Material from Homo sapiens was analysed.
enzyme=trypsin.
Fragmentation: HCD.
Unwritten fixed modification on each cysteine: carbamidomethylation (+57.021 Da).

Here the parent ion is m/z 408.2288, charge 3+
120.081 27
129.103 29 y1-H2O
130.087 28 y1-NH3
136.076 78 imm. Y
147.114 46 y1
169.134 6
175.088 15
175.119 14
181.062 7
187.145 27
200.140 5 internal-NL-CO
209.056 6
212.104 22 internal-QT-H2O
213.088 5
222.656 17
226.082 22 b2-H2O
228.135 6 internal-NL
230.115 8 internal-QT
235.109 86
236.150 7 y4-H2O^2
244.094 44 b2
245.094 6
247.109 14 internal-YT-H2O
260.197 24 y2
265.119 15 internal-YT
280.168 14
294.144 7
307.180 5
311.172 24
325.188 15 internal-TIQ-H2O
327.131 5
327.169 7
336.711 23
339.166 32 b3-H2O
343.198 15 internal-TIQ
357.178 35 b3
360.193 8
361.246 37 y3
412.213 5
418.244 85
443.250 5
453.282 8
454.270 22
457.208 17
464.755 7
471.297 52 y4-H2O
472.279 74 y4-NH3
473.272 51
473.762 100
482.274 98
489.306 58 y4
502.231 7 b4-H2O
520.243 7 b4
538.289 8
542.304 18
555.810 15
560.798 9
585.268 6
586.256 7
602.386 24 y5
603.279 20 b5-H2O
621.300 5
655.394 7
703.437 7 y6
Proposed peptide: ENLYTIQTLK
Match confidence: confident
Modified residues: none | Precursor error: +3.3 ppm | Source protein: Epsin-3 (EPN3, Q9H201) | Location: 98-107 | Taxon: Homo sapiens | Precursor neutral mass: 1221.665 Da